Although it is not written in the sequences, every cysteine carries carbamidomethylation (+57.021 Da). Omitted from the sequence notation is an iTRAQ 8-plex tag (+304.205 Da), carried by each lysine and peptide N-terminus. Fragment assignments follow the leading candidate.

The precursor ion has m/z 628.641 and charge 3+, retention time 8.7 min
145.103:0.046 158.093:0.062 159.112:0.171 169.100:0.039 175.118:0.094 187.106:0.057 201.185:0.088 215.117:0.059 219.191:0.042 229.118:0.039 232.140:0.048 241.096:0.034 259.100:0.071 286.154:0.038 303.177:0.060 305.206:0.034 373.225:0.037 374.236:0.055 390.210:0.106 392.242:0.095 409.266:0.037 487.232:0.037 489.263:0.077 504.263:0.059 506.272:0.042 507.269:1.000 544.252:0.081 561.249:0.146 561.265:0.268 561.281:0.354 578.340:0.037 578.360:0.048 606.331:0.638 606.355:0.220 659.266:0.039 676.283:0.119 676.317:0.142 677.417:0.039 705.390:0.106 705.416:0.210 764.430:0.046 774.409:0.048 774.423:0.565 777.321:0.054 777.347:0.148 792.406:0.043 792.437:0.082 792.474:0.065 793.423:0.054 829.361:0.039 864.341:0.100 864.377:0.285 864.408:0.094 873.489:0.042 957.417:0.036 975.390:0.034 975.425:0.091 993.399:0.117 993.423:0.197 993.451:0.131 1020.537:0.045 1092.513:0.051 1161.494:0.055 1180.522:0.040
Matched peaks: 175.12: y1 +R, 232.14: y2 +G, 303.18: y3 +A, 390.21: y4 +S, 561.28: y6 +GN, 777.35: y8 +TD, 864.38: y9 +S, 993.42: y10 +E, 392.24: b1 +S, 507.27: b2 +D, 606.33: b3 +V, 705.42: b4 +V, 792.44: b5 +S, 1020.54: b7 +VE, 158.09: y1-17, 215.12: y2-17, 286.15: y3-17, 487.23: y5-17, 544.25: y6-17, 659.27: y7-17, 975.43: y10-18, 1161.49: y12-18, 489.26: b2-18, 774.42: b5-18, 873.49: b6-18, 578.34: a3, 159.11: internal-VS-28, 187.11: internal-VS, 229.12: internal-VE
Best match: SDVVSVESTDGNSAGR
Probability: 99%
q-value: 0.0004
Precursor neutral mass: 1882.901 Da
Residues the ladder does not order: T9-D10, G11-N12

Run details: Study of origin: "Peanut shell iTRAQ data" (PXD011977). Sample origin: Arachis hypogaea. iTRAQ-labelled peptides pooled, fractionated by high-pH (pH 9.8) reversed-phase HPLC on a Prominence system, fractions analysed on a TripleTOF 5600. The sample: run type: fraction series; material: shell; extract: high-pH reversed-phase peptide fraction; itraq channels: mixed treatment conditions. Protease for the digest: trypsin. Acquisition was done on TripleTOF 5600.